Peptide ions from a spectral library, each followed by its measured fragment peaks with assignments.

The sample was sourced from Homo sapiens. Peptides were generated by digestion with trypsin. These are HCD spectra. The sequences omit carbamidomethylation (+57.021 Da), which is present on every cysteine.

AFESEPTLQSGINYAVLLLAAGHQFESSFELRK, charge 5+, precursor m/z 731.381
101.071(14.5) [immonium Q] 102.055(6.4) [immonium E] 120.081(70.9) [immonium F] 131.118(4.1) 136.076(27.3) [immonium Y]
143.118(14.2) [GI-28 internal] 171.113(14.4) [GI internal] 181.097(9.1) [PT-18 internal] 191.118(100.0) [a(2)] 199.072(10.7) [ES-18 internal]
199.107(9.7) [PT internal] 199.180(5.8) [LL-28 internal] 213.160(4.9) [VL internal] 216.098(4.6) [QS internal] 217.081(5.8) [ES internal]
219.113(55.1) [b(2)] 227.175(7.3) [LL internal] 228.134(6.9) [IN internal] 235.108(6.1) [YA internal] 242.149(9.1) [LQ internal]
250.118(17.4) [NY-28 internal] 258.145(6.3) [SGI internal] 270.108(4.5) 277.118(10.0) [FE internal] 278.113(15.7) [NY internal]
284.197(6.3) [AVL internal] 285.155(7.8) [GIN internal] 294.182(6.7) 303.213(4.1) [y(2)] 328.114(8.7)
341.181(10.2) 348.155(14.5) [b(3)] 349.152(14.8) [NYA internal] 369.176(4.8) 372.188(5.9) [SGIN internal]
372.662(5.6) 397.280(4.1) [AVLL internal] 416.298(11.7) [y(3)] 417.168(6.4) 420.222(4.1)
429.206(6.1) 435.186(5.4) [b(4)] 440.251(18.6) [PTLQ internal] 448.220(7.1) [GINY internal] 487.750(5.7)
518.223(7.1) 523.268(7.3) 527.283(5.4) [PTLQS internal] 535.250(5.7) 536.233(4.9) [a(5)]
546.218(20.3) [b(5)-18] 561.297(4.2) 564.229(24.2) [b(5)] 572.800(6.9) 639.300(5.8)
646.280(8.0) 649.357(5.0) [y(17)(3+)] 695.832(5.4) 704.350(13.5) [y(11)(2+)] 717.315(4.7)
739.850(5.8) 744.320(13.8) [b(7)-18] 745.312(5.9) 762.330(12.5) [b(7)] 768.382(34.6) [y(13)(2+)]
796.396(9.2) 798.434(4.8) 798.756(8.1) 801.426(5.1) 803.902(54.2) [y(14)(2+)]
851.930(4.1) [y(15)-17(2+)] 852.938(6.5) 854.409(4.2) 857.406(6.7) [b(8)-18] 860.443(61.8) [y(15)(2+)]
866.472(10.8) [y(7)] 875.410(6.2) [b(8)] 878.454(5.2) 909.484(4.6) 915.491(5.0)
916.985(52.6) [y(16)(2+)] 920.828(10.8) 921.155(22.1) 973.527(55.5) [y(17)(2+)] 975.514(4.5)
995.515(7.0) [y(8)] 1003.473(4.1) [b(9)] 1023.063(39.5) [y(18)(2+)] 1058.582(45.1) [y(19)(2+)] 1140.115(18.9) [y(20)(2+)]
1142.577(12.3) [y(9)] 1197.137(22.5) [y(21)(2+)] 1270.649(6.4) [y(10)] 1271.637(5.2) 1282.690(6.0)
1326.207(4.8) 1326.682(4.4) 1464.743(4.8) 1465.710(4.3) 1535.734(4.1)
Posterior probability: 0.99

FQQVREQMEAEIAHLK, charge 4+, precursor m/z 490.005
136.076(10.1) 147.113(16.7) [y(1)] 165.103(60.0) 181.109(6.9) [AH-28 internal] 199.132(6.6) [y(3)(2+)]
201.087(14.4) [EA internal] 207.112(13.2) 209.104(32.2) [AH internal] 223.156(12.8) [HL-28 internal] 235.119(5.9)
240.098(11.9) 242.081(18.4) 251.150(26.9) [HL internal] 259.107(26.1) [b(2)-17] 260.197(31.4) [y(2)]
261.090(14.9) [ME internal] 276.134(57.1) [b(2)] 291.192(16.8) [y(5)(2+)] 312.168(5.9) 321.173(6.5)
322.187(54.2) [IAH internal] 331.187(18.2) 332.128(6.4) [MEA internal] 346.708(15.8) [y(6)-18(2+)] 391.233(9.5) [y(7)(2+)]
397.256(51.9) [y(3)] 403.220(7.1) 404.193(12.4) [b(3)] 414.208(13.7) [REQ internal] 433.215(6.6)
435.271(20.4) [IAHL internal] 441.715(6.7) 442.209(8.6) 444.738(6.4) 450.224(7.8) [b(7)-17(2+)]
451.229(14.9) [EIAH internal] 458.736(19.8) [b(7)(2+)] 468.294(100.0) [y(4)] 477.739(7.9) 486.254(9.6)
495.273(11.2) 506.737(9.6) 513.279(19.5) [QVRE internal] 522.267(16.1) 524.257(9.6) [b(8)(2+)]
542.254(6.5) 549.291(8.3) 555.292(12.1) 555.627(15.0) 564.316(20.8)
571.261(6.8) 580.266(7.6) [b(9)-17(2+)] 581.378(92.7) [y(5)] 588.784(11.1) 592.305(6.5)
596.839(30.6) 597.979(17.3) 606.278(10.5) 613.346(8.6) 624.310(41.1)
635.353(15.5) 641.338(51.9) 644.320(6.6) 659.368(6.5) [b(5)] 661.368(26.9)
670.372(10.0) 674.296(10.3) 692.302(7.3) 692.411(22.8) [y(6)-18] 710.422(60.3) [y(6)]
727.877(7.9) [y(12)(2+)] 744.381(6.5) 752.370(33.9) 755.353(16.0) 763.448(8.9) [y(7)-18]
764.399(6.4) 772.375(18.9) 773.370(19.6) 777.409(7.8) [y(13)(2+)] 781.457(84.3) [y(7)]
788.403(6.4) [b(6)] 844.405(6.3) 866.391(6.6) 873.427(9.6) 883.411(14.2)
884.397(18.4) 892.490(18.9) [y(8)-18] 901.419(26.9) 910.502(30.9) [y(8)] 916.466(22.5) [b(7)]
955.434(8.5) 972.458(11.3) 973.455(14.6) 1012.450(13.4) 1041.541(9.3) [y(9)]
1047.502(11.9) [b(8)] 1083.491(6.8) 1084.485(7.7) 1101.500(15.1) 1176.550(8.0) [b(9)]
Posterior probability: 0.99